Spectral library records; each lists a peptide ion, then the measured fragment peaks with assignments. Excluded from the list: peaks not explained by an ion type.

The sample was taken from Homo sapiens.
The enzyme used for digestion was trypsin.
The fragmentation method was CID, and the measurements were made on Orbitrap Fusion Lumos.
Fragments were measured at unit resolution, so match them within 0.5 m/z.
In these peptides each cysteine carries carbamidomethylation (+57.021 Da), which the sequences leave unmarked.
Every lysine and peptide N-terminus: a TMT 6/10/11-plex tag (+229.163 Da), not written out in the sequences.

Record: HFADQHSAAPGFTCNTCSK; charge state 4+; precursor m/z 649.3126
    312.23,0.14 "y3++"
    362.75,0.12 "y4++"
    376.35,0.54 "y1+"
    463.36,0.97 "y2+"
    526.95,0.34 "b7++"
    562.47,0.22 "b8++"
    597.89,0.83 "b9++"
    623.45,1.00 "y3+"
    624.42,0.27 "y3+ isotope"
    658.09,0.99 "b16+++"
    674.98,0.30 "b11++"
    700.41,0.43 "b4+"
    724.48,0.21 "y4+"
    748.53,0.72 "b12++"
    762.99,0.12 "y12-H2O++"
    789.98,0.35 "b13-H2O++"
    799.09,0.64 "b13++"
    821.52,0.13 "y5-NH3+"
    838.51,0.12 "y5+"
    878.87,0.48 "b14++"
    936.22,0.70 "b15++"
    986.59,0.23 "b16++"
P(correct): 0.99

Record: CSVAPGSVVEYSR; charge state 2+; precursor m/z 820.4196
    362.26,0.08 "a1+"
    390.27,0.17 "b1+"
    408.26,0.04 "y3-NH3+"
    425.26,0.15 "y3+"
    449.28,0.06 "a2+"
    459.28,0.04 "b2-H2O+"
    477.34,0.24 "b2+"
    548.38,0.14 "a3+"
    554.31,0.04 "y4+"
    558.41,0.08 "b3-H2O+"
    576.37,0.47 "b3+"
    619.39,0.06 "a4+"
    647.42,0.86 "b4+"
    653.44,0.05 "y5+"
    752.43,0.04 "y6+"
    801.53,0.03 "b6+"
    811.56,0.26 "p-H2O++"
    839.54,0.02 "y7+"
    870.58,0.04 "b7-H2O+"
    888.58,0.07 "b7+"
    896.49,0.07 "y8+"
    969.60,0.04 "b8-H2O+"
    975.65,0.04 "y9-H2O+"
    976.58,0.04 "y9-NH3+"
    987.59,0.14 "b8+"
    993.60,1.00 "y9+"
    994.64,0.03 "y9+ isotope"
    1046.56,0.03 "y10-H2O+"
    1064.65,0.57 "y10+"
    1065.68,0.03 "y10+ isotope"
    1086.68,0.11 "b9+"
    1163.74,0.18 "y11+"
    1215.79,0.28 "b10+"
    1232.77,0.02 "y12-H2O+"
    1250.70,0.39 "y12+"
    1251.68,0.03 "y12+ isotope"
    1378.83,0.05 "b11+"
    1465.77,0.07 "b12+"
P(correct): 0.99

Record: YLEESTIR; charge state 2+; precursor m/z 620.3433
    175.18,0.05 "y1+"
    271.23,0.07 "y2-NH3+"
    288.26,0.05 "y2+"
    365.34,0.15 "a1+"
    389.31,0.05 "y3+"
    393.35,0.37 "b1+"
    476.36,0.95 "y4+"
    478.36,0.06 "a2+"
    506.38,0.27 "b2+"
    587.45,0.10 "y5-H2O+"
    605.40,0.63 "y5+"
    607.48,0.08 "a3+"
    611.44,0.65 "p-H2O++"
    635.46,0.70 "b3+"
    734.46,0.22 "y6+"
    736.53,0.12 "a4+"
    764.50,1.00 "b4+"
    833.52,0.10 "b5-H2O+"
    847.56,0.59 "y7+"
    848.40,0.04 "y7+ isotope"
    851.52,0.24 "b5+"
    924.61,0.05 "a6+"
    952.58,0.62 "b6+"
    1037.60,0.05 "a7+"
    1047.62,0.27 "b7-H2O+"
    1065.62,0.30 "b7+"
P(correct): 0.99

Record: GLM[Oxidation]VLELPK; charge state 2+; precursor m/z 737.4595
    376.29,0.17 "y1+"
    473.38,1.00 "y2+"
    586.45,0.33 "y3+"
    646.45,0.17 "b4+"
    715.58,0.29 "y4+"
    716.56,0.12 "y4+ isotope"
    728.51,0.55 "p-H2O++"
    759.47,0.13 "b5+"
    828.57,0.29 "y5+"
    888.63,0.41 "b6+"
    1001.69,0.61 "b7+"
P(correct): 0.99

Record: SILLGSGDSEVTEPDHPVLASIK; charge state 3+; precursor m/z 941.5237
    376.33,0.17 "y1+"
    430.36,0.12 "b2+"
    479.09,0.09 "y7++ or y11+++"
    489.39,0.08 "y2+"
    543.41,0.23 "b3+"
    547.62,0.12 "y8++"
    576.46,0.29 "y3+"
    577.43,0.06 "y3+ isotope"
    647.51,0.28 "y4+"
    648.43,0.09 "y4+ isotope"
    653.67,0.48 "y10++"
    656.51,0.28 "b4+"
    657.52,0.14 "b4+ isotope"
    709.16,0.09 "y11-H2O++"
    713.53,0.10 "b5+"
    760.61,0.25 "y5+"
    761.60,0.12 "y5+ isotope"
    768.78,0.11 "y12++"
    800.58,0.08 "b6+"
    818.35,0.14 "y13++"
    859.66,0.10 "y6+"
    956.72,1.00 "y7+"
    957.73,0.46 "y7+ isotope"
    972.66,0.27 "b8+"
    973.69,0.15 "b8+ isotope"
    1032.45,0.22 "b18++"
    1075.33,0.10 "y19-H2O++"
    1088.57,0.09 "b19++"
    1124.52,0.18 "b20++"
    1140.96,0.14 "y20++"
    1188.71,0.22 "b10+"
    1189.74,0.13 "b10+ isotope"
    1254.12,0.07 "y22++"
    1287.83,0.20 "b11+ or y10-H2O+"
    1305.90,0.34 "y10+"
    1306.87,0.32 "y10+ isotope"
    1388.80,0.09 "b12+"
    1389.83,0.07 "b12+ isotope"
    1499.80,0.09 "b13-H2O+"
    1517.86,0.45 "b13+"
    1518.84,0.44 "b13+ isotope"
    1729.89,0.13 "b15+"
P(correct): 0.99